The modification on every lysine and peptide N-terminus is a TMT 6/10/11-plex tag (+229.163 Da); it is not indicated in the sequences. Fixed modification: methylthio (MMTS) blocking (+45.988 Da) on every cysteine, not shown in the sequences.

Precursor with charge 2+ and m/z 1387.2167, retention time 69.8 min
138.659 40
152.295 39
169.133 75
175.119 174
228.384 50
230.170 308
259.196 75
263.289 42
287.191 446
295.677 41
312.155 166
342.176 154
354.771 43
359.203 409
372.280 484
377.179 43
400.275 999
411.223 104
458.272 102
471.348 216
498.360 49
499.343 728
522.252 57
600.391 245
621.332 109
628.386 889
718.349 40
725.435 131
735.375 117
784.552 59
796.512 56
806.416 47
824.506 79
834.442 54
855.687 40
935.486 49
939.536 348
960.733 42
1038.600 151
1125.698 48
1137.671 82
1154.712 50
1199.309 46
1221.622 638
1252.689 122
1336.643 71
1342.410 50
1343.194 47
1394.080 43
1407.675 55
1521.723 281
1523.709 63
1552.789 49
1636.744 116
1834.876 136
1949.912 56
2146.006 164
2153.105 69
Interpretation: GLVEPVDVVDNADGTQTVNYVPSR, confident
Modifications: only the fixed ones
Monoisotopic mass: 2772.4133 Da
Intensity explained: 90%
Bonds covered: 20 of 23
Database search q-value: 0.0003
Residues the ladder does not order: G14-Q16, P22-S23
Marked peaks:
- 175.119: y1
- 359.203: y3
- 458.272: y4
- 621.332: y5
- 735.375: y6
- 834.442: y7
- 935.486: y8
- 1221.622: y11
- 1336.643: y12
- 1407.675: y13
- 1521.723: y14
- 1636.744: y15
- 1834.876: y17
- 1949.912: y18
- 2146.006: y20
- 287.191: b1
- 400.275: b2
- 499.343: b3
- 628.386: b4
- 725.435: b5
- 824.506: b6
- 939.536: b7
- 1038.600: b8
- 1137.671: b9
- 1252.689: b10
- 1552.789: b13
- 2153.105: b19
- 342.176: y3-NH3
- 718.349: y6-NH3
- 259.196: a1
- 372.280: a2
- 471.348: a3
- 600.391: a4
- 796.512: a6
- 312.155: int PVD
- 377.179: int VNY
- 411.223: int PVDV
- 230.170: cleaved tag

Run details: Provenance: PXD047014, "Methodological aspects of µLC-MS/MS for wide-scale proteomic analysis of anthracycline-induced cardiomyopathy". The sample derives from Oryctolagus cuniculus. Conditions of this sample: strain: New Zealand White; material: left ventricular myocardium; tmt channels: daunorubicin-treated and saline control, 3 animals each. Protease for the digest: trypsin. Peptides were fragmented with HCD and the spectra were recorded on Q Exactive.